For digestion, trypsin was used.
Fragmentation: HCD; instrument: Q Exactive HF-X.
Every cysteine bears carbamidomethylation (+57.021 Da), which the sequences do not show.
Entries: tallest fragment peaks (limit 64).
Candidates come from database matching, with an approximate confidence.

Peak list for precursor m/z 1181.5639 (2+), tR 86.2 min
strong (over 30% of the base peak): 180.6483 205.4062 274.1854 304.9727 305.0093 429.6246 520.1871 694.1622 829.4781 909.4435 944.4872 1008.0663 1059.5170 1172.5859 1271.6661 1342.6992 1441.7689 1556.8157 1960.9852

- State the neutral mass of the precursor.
  From (m/z − 1.00728) × 2 we get 2361.113 Da.

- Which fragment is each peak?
  1342.70 [y12] | 1172.59 [y10] | 1271.67 [y11] | 1441.77 [y13] | 1059.52 [y9] | 944.49 [y8] | 1556.82 [y14] | 274.19 [y2]

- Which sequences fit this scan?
  GQESPCFDVAVLDDATVFHVR - very high

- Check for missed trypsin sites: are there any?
  No missed cleavages.

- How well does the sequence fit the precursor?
  +3.1 ppm, based on a calculated m/z of 1181.5602.

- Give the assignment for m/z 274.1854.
  Peak m/z 274.1854 -> y2: the last 2 residues (VR), charge 1+.

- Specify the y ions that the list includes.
  y2, y8, y9, y10, y11, y12, y13 and y14.